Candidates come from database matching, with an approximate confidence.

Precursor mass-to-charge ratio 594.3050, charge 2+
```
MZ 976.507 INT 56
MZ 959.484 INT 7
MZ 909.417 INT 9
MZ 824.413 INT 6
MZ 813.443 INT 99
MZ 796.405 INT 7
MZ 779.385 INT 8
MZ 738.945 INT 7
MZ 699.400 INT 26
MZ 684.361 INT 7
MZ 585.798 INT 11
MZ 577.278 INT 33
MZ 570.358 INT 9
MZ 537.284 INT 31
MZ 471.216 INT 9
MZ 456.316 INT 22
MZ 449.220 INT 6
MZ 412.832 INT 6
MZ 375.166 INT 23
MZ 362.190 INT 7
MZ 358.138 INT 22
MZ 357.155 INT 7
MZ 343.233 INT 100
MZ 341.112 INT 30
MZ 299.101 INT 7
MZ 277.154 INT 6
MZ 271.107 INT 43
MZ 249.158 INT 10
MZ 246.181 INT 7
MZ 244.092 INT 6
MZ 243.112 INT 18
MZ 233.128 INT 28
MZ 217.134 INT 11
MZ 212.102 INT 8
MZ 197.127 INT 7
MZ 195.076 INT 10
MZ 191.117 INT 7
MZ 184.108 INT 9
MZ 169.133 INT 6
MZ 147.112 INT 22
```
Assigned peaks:
m/z 147.112: y1
m/z 169.133: PV-CO internal
m/z 184.108: a2
m/z 195.076: b2-NH3
m/z 197.127: PV internal
m/z 212.102: b2
m/z 244.092: NE internal
m/z 246.181: y2
m/z 343.233: y3
m/z 357.155: b3-H2O
m/z 358.138: b3-NH3
m/z 375.166: b3
m/z 456.316: y4
m/z 471.216: NENL internal
m/z 537.284: y9 2+
m/z 570.358: y5
m/z 699.400: y6
m/z 813.443: y7
m/z 959.484: y8-NH3
m/z 976.507: y8
Proposed peptides:
1. NPYNENLPVK (99%)
Modified residues: none | Elemental formula: C53H82N14O17 | Monoisotopic mass: 1186.5982 Da | Matched intensity: 64% | Bond coverage: 9 of 9 | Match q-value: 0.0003 | Order taken from the database: none

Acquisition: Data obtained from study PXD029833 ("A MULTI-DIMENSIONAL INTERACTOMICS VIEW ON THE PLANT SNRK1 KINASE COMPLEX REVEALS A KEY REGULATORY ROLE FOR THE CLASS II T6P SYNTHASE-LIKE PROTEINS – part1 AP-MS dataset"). Organism of origin: Arabidopsis thaliana. Digested with trypsin.